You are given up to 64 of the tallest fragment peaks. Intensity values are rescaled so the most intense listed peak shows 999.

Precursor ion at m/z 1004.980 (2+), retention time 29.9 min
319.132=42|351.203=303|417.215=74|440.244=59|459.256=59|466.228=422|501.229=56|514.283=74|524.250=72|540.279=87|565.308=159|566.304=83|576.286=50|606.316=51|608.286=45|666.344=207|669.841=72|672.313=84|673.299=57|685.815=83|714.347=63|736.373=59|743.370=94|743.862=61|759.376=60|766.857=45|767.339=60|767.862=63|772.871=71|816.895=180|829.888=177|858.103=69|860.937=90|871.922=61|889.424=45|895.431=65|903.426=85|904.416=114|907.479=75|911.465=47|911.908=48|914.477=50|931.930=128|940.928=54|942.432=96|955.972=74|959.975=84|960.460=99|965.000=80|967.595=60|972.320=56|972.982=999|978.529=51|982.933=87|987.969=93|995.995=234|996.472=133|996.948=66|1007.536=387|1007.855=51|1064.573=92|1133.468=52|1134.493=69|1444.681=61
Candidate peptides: {"GYGVFM(+15.99)HHSTPITVDFGK": 0.99}
Mods: oxidation on M6; Molecular formula: C92H133N23O26S; Explained intensity: 51%; Backbone bonds with an ion: 11 of 17; Observed mass: 2007.945 Da; Stretches of unproven order: G1-V4, S9-T10, P11-I12
Assigned peaks: y3 (351.203), y4 (466.228), b5 (524.250), y5 (565.308), y6 (666.344), y12(2+) (669.841), b12(2+) (672.313), y13(2+) (743.370), y14(2+) (816.895), b15(2+) (829.888), b16(2+) (903.426), b17(2+) (931.930), prec-64(2+) (972.982), prec-18(2+) (995.995), prec-17(2+) (996.472), y10 (1064.573), b10 (1133.468), b13 (1444.681)

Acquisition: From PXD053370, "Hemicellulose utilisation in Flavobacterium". Taxon: Flavobacterium sp. F52. Sample conditions: strain: DSM2064 (UW101); material: whole cells; medium: minimal A medium with xyloglucan. Enzyme used for proteolysis: trypsin. Run on Orbitrap Fusion.